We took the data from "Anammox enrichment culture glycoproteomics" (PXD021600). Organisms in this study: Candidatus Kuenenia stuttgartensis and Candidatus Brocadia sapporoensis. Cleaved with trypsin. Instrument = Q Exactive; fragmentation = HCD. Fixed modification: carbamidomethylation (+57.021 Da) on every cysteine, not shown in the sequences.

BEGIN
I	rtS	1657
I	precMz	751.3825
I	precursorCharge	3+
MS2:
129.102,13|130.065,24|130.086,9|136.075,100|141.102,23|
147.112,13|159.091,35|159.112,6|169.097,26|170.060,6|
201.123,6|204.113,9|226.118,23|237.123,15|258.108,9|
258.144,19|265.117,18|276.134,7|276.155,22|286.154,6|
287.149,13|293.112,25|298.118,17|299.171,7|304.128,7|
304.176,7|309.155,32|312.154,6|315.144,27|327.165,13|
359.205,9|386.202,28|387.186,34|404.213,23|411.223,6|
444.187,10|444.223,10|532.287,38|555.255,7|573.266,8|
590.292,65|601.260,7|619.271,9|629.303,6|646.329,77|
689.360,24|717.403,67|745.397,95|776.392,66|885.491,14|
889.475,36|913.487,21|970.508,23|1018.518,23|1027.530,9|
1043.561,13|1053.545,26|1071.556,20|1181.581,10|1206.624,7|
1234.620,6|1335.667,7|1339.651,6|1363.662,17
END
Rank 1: FRIDNVPAGTYEISVWQEK
Certainty: 0.99
Molecular formula: C103H154N26O31
Calculated monoisotopic mass: 2251.1273 Da
Mass error: -0.7 ppm
Bond coverage: 15 of 18
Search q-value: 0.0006
Observed mass: 2251.126 Da
Peaks accounted for: 136.075 is imm Y; 745.397 is b6; 646.329 is b5; 717.403 is a6; 776.392 is y6; 590.292 is y4; 532.287 is b4; 889.475 is y7; 159.091 is imm W; 387.186 is y3-17; 386.202 is y3-18; 315.144 is int(WQ); 169.097 is int(PA); 1053.545 is b10-18; 293.112 is int(YE); 689.360 is y5; 404.213 is y3; 141.102 is int(PA-28); 226.118 is int(PAG); 1018.518 is y8; 970.508 is b9; 276.155 is y2; 913.487 is b8; 1071.556 is b10; 258.144 is y2-18; 265.117 is int(TY); 1363.662 is b12; 237.123 is int(TY-28); 885.491 is a8; 327.165 is int(PAGT); 129.102 is y1-18; 147.112 is y1; 287.149 is b2-17; 1043.561 is a10; 1181.581 is y9; 444.187 is int(WQE); 258.108 is int(QE); 619.271 is int(PAGTYE); 130.086 is y1-17; 573.266 is y4-17; 304.176 is b2; 1206.624 is a11; 1335.667 is a12; 1339.651 is y11; 201.123 is int(IS); 286.154 is int(VW); 1234.620 is b11; 629.303 is b5-17